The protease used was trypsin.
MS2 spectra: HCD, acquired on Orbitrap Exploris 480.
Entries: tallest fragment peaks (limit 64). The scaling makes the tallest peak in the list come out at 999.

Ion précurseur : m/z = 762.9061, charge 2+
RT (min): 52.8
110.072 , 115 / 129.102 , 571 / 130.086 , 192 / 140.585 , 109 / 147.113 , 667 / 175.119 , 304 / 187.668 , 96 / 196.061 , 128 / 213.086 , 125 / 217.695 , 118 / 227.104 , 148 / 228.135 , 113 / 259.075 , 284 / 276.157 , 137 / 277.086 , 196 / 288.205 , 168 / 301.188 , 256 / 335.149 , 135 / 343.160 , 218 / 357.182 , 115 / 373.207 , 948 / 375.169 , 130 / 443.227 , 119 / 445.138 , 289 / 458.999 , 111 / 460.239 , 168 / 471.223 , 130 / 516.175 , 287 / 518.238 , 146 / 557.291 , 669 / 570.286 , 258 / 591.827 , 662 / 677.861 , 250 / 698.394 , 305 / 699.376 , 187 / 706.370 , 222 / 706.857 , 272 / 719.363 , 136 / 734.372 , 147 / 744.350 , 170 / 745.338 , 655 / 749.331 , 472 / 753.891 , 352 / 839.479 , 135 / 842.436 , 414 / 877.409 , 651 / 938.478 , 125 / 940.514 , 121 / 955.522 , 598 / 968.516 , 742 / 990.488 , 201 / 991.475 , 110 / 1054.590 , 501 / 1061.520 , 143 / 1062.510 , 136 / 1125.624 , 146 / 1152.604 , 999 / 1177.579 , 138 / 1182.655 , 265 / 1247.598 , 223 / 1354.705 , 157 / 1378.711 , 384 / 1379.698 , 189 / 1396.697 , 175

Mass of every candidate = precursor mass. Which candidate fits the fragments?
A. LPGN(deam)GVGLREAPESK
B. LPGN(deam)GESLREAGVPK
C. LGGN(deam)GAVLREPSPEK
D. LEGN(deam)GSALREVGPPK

LGGN(deam)GAVLREPSPEK, option C.

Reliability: very strong, 99%
Ions assigned: y1 +K = 147.113, y2 +E = 276.157, y3 +P = 373.207, y4 +S = 460.239, y5 +P = 557.291, y7 +RE = 842.436, y8 +L = 955.522, y9 +V = 1054.590, y10 +A = 1125.624, y11 +G = 1182.655, y11++ = 591.827, y13 +GN(deam) = 1354.705, y13++ = 677.861, y14++ +G = 706.370, b3 +LGG = 228.135, b4 +N(deam) = 343.160, b6 +GA = 471.223, b7 +V = 570.286, b9 +LR = 839.479, b10 +E = 968.516, b12 +PS = 1152.604, b14 +PE = 1378.711, y1-H2O = 129.102, y1-NH3 = 130.086, y8-NH3 = 938.478, a6 = 443.227, precursor-H2O++ = 753.891, int(EP) = 227.104